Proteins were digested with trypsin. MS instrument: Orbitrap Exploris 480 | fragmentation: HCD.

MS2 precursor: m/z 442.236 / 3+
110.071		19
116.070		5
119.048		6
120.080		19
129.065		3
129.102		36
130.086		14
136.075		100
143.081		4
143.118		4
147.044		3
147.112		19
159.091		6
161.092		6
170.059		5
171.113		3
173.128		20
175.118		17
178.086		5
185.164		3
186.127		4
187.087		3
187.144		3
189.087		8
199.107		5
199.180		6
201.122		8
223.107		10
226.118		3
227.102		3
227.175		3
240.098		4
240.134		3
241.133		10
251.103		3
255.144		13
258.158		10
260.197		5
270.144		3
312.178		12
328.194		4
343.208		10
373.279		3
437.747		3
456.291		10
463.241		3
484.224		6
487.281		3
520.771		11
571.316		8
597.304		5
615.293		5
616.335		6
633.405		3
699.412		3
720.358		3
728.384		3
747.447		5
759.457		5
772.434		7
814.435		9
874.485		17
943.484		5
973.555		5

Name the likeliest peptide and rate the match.
YSTVDEEKILK 99%

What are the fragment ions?
- 136.075: Imm-Y
- 129.102: y1-H2O
- 147.112: y1
- 874.485: y7
- 130.086: y1-NH3
- 223.107: a2
- 260.197: y2
- 973.555: y8
- 759.457: y6
- 187.144: y3++
- 373.279: y3
- 487.281: y8++
- 437.747: y7++
- 251.103: b2

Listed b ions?
b2.